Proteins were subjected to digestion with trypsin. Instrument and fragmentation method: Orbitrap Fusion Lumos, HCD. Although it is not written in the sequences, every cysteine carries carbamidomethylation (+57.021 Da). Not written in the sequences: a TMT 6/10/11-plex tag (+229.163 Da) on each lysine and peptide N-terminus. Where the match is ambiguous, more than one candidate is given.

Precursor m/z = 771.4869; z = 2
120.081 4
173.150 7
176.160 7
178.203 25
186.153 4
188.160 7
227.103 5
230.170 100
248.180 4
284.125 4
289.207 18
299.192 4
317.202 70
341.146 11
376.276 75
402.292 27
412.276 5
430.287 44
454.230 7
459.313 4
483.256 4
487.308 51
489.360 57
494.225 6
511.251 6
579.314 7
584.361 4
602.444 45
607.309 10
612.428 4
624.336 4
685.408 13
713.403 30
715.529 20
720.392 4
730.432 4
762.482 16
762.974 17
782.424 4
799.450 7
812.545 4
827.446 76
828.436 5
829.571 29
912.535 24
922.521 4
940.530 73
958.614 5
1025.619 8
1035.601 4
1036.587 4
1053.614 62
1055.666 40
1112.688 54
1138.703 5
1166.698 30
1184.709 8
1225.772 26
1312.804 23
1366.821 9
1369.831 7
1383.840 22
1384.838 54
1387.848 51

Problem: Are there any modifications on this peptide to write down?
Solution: No, nothing to report.

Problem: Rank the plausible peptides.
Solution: SLGPENLLLK [near certain]

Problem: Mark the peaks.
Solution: whole tag (230.17), b6 (827.45), y1 (376.28), b7 (940.53), b1 (317.20), b8 (1053.61), y2 (489.36), y8 (1112.69), b3 (487.31), y3 (602.44), b2 (430.29), y7 (1055.67), b9 (1166.70), b5 (713.40), y5 (829.57), a2 (402.29), y9 (1225.77), a7 (912.54), y4 (715.53), a1 (289.21), prec-NH3(2+) (762.97), prec-H2O(2+) (762.48), a5 (685.41), internal-PEN (341.15), a8 (1025.62), internal-PENL (454.23), a6 (799.45), a9 (1138.70), y6 (958.61), b2-H2O (412.28), internal-PE (227.10), a3 (459.31), y5-NH3 (812.55), b8-H2O (1035.60), b8-NH3 (1036.59), internal-GPE (284.13), b7-H2O (922.52), b4 (584.36)

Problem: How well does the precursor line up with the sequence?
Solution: By calculation the m/z is 771.4870, which means an error of -0.1 ppm.